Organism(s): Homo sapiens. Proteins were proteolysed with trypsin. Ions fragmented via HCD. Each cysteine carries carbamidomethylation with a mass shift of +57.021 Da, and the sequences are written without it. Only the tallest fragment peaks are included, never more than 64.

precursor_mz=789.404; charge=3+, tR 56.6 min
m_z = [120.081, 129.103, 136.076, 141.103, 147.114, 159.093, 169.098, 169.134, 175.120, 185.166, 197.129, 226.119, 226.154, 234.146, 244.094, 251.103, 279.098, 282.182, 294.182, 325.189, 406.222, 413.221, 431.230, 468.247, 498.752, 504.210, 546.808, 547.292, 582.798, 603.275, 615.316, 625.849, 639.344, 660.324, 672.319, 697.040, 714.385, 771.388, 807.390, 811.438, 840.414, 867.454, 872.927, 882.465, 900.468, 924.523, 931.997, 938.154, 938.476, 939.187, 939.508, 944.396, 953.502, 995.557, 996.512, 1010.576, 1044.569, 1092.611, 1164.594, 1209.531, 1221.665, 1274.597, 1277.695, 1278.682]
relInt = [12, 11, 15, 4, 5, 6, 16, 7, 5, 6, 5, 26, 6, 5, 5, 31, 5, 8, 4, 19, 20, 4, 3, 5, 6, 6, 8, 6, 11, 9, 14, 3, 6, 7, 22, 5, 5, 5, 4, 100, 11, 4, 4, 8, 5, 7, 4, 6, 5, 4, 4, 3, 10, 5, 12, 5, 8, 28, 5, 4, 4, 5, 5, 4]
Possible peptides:
  DYPQVPKWMEPAIPVFSFSK | 0.99
Calculated mass: 2365.1817 Da
Share of listed intensity explained: 72%
From protein: Protein O-glucosyltransferase 1 (POGLUT1, Q8NBL1)
Position in protein: 133-152
Ions assigned: immonium F = 120.08; y1-H2O = 129.10; immonium Y = 136.08; internal-PA-CO = 141.10; y1 = 147.11; immonium W = 159.09; internal-PA = 169.10; internal-VP-CO = 169.13; internal-VP = 197.13; internal-PQ = 226.12; internal-PK = 226.15; y2 = 234.15; a2 = 251.10; b2 = 279.10; internal-PAI = 282.18; internal-PQV = 325.19; y7++ = 406.22; internal-PVFS = 431.23; y4 = 468.25; b8-H2O++ = 498.75; b4 = 504.21; y10++ = 546.81; b5 = 603.28; y5 = 615.32; internal-PKWME = 672.32; y6 = 714.39; y7 = 811.44; y15++ = 882.47; y8 = 924.52; y16++ = 932.00; y9 = 995.56; y10 = 1092.61; y11 = 1221.67; b10 = 1274.60